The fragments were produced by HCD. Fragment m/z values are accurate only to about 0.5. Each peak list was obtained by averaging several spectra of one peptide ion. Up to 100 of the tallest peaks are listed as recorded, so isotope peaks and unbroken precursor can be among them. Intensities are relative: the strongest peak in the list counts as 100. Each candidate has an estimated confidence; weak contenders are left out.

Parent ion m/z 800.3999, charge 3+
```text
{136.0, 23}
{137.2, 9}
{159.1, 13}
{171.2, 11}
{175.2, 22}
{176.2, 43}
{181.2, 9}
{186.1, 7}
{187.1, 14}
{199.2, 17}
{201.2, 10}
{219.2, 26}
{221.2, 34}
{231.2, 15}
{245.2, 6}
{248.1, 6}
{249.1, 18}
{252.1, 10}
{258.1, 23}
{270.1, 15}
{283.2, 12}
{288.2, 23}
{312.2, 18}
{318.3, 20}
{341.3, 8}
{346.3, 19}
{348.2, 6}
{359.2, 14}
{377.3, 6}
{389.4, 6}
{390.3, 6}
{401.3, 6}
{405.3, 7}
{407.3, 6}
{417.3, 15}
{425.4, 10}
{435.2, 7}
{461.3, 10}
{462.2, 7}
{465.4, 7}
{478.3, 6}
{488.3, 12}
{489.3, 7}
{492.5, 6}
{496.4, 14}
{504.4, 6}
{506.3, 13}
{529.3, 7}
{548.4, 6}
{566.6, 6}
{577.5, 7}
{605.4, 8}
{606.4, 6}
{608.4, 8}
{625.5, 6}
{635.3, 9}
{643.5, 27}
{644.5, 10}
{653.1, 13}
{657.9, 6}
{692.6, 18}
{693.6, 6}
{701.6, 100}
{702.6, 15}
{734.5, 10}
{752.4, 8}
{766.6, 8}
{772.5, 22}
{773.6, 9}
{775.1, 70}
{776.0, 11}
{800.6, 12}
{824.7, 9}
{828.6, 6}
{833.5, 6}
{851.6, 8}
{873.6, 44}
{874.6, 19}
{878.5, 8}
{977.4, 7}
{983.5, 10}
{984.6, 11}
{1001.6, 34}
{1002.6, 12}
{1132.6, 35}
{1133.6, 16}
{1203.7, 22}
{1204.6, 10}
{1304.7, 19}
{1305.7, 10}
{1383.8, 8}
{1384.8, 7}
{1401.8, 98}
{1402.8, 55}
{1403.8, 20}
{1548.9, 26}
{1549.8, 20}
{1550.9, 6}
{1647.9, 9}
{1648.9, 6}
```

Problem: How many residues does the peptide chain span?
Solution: It has 21 residues.

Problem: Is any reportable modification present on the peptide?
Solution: No modifications to list.

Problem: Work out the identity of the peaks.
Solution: y1 = 175.2, y2 = 312.2, y3 = 425.4, y4 = 496.4, y5 = 643.5, y6 = 772.5, y7 = 873.6, y8 = 1001.6, y9 = 1132.6, y10 = 1203.7, y11 = 1304.7, y11++ = 653.1, y12 = 1401.8, y12++ = 701.6, y13 = 1548.9, y13++ = 775.1, y14 = 1647.9, y14++ = 824.7, b2 = 249.1, b4 = 435.2, b5 = 506.3, b7 = 752.4, b8 = 851.6, b10++ = 548.4, y8-NH3 = 984.6, y12-H2O = 1383.8, y12-H2O++ = 692.6, b2-H2O = 231.2, b3-H2O = 288.2, b4-H2O = 417.3, b5-H2O = 488.3, b6-H2O = 635.3, b7-H2O = 734.5, b8-H2O = 833.5, a2 = 221.2, y5 isotope = 644.5, y6 isotope = 773.6, y7 isotope = 874.6, y8 isotope = 1002.6, y9 isotope = 1133.6, y10 isotope = 1204.6, y11 isotope = 1305.7, y12 isotope = 1402.8, y13 isotope = 1549.8, y14 isotope = 1648.9

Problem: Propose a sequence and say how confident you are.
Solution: FTGEAFVVFPTAMQTEFALHR
Certainty: 0.99

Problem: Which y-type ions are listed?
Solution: y1, y2, y3, y4, y5, y6, y7, y8, y9, y10, y11, y12, y13 and y14.